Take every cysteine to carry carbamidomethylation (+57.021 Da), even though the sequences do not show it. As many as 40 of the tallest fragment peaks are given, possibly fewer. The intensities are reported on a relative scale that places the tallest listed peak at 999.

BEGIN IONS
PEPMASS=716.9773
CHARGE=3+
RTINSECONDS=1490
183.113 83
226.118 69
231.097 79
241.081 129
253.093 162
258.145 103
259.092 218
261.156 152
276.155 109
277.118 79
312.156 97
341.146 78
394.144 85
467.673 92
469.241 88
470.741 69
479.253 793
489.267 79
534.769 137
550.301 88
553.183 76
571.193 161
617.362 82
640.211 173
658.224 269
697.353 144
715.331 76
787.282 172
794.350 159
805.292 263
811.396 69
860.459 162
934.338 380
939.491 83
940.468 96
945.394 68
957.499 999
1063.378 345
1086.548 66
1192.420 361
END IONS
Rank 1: HDCSASFEEEPGADKVENK
Est. probability: 0.99
Modifications: only the fixed ones; Chemical formula: C88H133N25O36S; Calculated monoisotopic mass: 2147.9066 Da; Error: +1.6 ppm; Taxon: Homo sapiens
Peak assignments: 226.118 is internal PGA, 231.097 is internal EE-CO, 241.081 is internal EE-H2O, 253.093 is b(2), 259.092 is internal EE, 261.156 is y(2), 277.118 is internal FE, 341.146 is internal PGAD, 394.144 is b(7)-H2O 2+, 467.673 is b(8) 2+, 469.241 is internal PGADK, 470.741 is y(9)-NH3 2+, 479.253 is y(9) 2+, 489.267 is y(4), 534.769 is y(10)-H2O 2+, 553.183 is b(5)-H2O, 571.193 is b(5), 617.362 is y(5), 640.211 is b(6)-H2O, 658.224 is b(6), 787.282 is b(7)-H2O, 805.292 is b(7), 934.338 is b(8), 939.491 is y(9)-H2O, 940.468 is y(9)-NH3, 957.499 is y(9), 1063.378 is b(9), 1086.548 is y(10), 1192.420 is b(10)

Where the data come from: Sample species: Homo sapiens. Precursor fragmentation: HCD.